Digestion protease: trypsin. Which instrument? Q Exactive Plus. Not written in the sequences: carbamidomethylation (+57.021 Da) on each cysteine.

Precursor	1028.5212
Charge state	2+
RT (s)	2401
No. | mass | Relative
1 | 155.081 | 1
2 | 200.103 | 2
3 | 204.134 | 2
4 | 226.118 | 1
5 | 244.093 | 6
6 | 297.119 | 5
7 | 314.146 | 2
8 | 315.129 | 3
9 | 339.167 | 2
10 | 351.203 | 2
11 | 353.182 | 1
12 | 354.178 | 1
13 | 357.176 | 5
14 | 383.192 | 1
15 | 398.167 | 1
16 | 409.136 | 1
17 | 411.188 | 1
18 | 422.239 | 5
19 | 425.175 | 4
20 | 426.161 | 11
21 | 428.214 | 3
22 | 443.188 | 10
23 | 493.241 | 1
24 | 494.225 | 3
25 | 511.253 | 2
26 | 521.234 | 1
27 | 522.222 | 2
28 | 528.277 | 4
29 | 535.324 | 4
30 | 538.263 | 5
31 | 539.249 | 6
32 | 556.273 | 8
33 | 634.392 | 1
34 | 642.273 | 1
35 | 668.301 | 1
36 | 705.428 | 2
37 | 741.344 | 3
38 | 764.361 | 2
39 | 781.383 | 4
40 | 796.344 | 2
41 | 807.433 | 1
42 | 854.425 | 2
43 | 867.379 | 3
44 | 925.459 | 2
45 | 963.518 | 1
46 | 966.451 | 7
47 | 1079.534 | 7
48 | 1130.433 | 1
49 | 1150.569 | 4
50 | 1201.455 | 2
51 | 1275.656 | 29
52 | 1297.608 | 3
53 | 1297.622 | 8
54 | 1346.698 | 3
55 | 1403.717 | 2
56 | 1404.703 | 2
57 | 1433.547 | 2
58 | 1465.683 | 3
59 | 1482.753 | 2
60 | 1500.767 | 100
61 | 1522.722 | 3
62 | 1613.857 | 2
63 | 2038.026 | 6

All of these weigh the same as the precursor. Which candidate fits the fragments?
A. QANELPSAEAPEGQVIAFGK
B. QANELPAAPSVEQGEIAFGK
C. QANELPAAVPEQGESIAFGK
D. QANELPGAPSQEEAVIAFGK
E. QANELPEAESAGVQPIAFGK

Selected: D, QANELPGAPSQEEAVIAFGK.

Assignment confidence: 0.99
Interpreted peaks:
1500.767: y15
1275.656: y12
426.161: b4-NH3
443.188: b4
556.273: b5
539.249: b5-NH3
244.093: internal NE
422.239: y4
297.119: b3-NH3
357.176: internal NEL
538.263: b5-H2O
781.383: b8
425.175: b4-H2O
528.277: a5
535.324: y5
428.214: internal ANEL
1346.698: y13
315.129: internal ANE
200.103: b2
351.203: y3
1403.717: y14
1613.857: y16
1482.753: y15-H2O
764.361: b8-NH3
314.146: b3
204.134: y2
705.428: y7
339.167: internal NEL-H2O
226.118: internal PGA
807.433: y16(2+)
963.518: y9
642.273: internal PSQEEA
155.081: internal PG
634.392: y6